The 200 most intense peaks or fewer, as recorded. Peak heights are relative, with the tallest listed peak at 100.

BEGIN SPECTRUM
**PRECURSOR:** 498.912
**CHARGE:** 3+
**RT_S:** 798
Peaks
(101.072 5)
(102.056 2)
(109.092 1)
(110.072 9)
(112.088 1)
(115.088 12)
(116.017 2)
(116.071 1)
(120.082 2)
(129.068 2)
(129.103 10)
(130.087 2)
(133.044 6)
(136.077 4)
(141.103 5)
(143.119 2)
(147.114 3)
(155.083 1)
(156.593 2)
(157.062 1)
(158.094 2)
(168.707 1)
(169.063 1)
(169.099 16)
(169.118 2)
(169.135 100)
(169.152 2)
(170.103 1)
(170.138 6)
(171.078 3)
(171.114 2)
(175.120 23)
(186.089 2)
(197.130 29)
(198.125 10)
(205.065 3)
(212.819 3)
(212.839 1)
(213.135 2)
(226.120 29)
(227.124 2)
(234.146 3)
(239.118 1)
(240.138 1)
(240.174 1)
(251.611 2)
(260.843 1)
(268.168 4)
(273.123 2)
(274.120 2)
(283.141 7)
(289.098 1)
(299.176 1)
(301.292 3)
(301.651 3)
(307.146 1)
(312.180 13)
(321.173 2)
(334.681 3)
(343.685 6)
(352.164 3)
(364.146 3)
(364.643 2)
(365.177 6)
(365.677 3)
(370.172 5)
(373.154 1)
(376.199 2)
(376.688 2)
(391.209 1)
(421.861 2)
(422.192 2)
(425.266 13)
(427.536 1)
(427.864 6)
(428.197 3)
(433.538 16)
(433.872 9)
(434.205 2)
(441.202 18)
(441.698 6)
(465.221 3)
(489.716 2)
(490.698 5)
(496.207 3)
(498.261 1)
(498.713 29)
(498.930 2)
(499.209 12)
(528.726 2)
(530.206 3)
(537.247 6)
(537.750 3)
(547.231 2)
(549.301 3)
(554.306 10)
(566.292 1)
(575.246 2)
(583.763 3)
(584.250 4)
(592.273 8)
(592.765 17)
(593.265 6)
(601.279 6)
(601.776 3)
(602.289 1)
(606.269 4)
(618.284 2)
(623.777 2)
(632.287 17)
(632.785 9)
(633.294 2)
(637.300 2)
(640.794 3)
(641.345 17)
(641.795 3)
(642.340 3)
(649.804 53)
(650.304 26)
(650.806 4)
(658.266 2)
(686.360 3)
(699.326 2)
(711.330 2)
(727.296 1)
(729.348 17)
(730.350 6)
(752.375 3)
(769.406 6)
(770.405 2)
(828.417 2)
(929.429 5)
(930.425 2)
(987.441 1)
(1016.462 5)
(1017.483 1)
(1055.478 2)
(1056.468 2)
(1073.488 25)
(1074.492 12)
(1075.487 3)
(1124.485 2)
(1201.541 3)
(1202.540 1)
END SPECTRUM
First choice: PVPQGSC[Carbamidomethyl]QSELHR - very strong, 99%
Chemical formula: C61H99N21O21S; Calculated mass: 1493.7045 Da; Backbone bonds with an ion: 12 of 12; Protein match: Insulin-like growth factor-binding protein 4 (IGFBP4, P22692); Taxon: Homo sapiens; Order taken from the database: none
Peak labels:
101.072 imm(Q)
102.056 imm(E)
110.072 imm(H)
112.088 imm(R-NH3)
133.044 imm(C(cam))
156.593 y2^2
158.094 y1-NH3
169.135 a2
170.138 a2 13C
175.120 y1
186.089 QG internal
197.130 b2
198.125 PQ-CO internal
213.135 y3^2
226.120 PQ internal
227.124 PQ internal 13C
273.123 QGS internal
283.141 PQG internal
289.098 C[Carbamidomethyl]Q internal
312.180 y2
321.173 y5^2
370.172 PQGS internal
376.199 y6-H2O^2
376.688 y6-NH3^2
425.266 y3
433.538 y11^3
433.872 y11^3 13C
434.205 y11^3 13C2
465.221 y7^2
528.726 y9-NH3^2
530.206 PQGSC[Carbamidomethyl] internal
537.247 y9^2
537.750 y9^2 13C
554.306 y4
566.292 b6
592.273 y10-H2O^2
592.765 y10-NH3^2
593.265 y10-NH3^2 13C
601.279 y10^2
601.776 y10^2 13C
640.794 y11-H2O^2
641.345 y5
649.804 y11^2
650.304 y11^2 13C
650.806 y11^2 13C2
658.266 PQGSC[Carbamidomethyl]Q internal
699.326 y12^2
752.375 y6-NH3
769.406 y6
770.405 y6 13C
929.429 y7
930.425 y7 13C
1016.462 y8
1055.478 y9-H2O
1056.468 y9-NH3
1073.488 y9
1074.492 y9 13C
1075.487 y9 13C2
1201.541 y10
1202.540 y10 13C

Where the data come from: Source species: Homo sapiens. Sample details: material: explant culture medium; clinical group: normal (Collins grade 0-1); treatment: mechanical injury + TNF-alpha/IL-6/sIL-6R; dose: 60% strain impact; 25 ng/mL TNF-alpha + 50 ng/mL IL-6 + 250 ng/mL sIL-6R; time: pooled medium days 3-21; medium: low-glucose phenol red-free DMEM. Peptides were produced with trypsin as the protease. Instrument used: Q Exactive HF-X. Fragmentation used: HCD.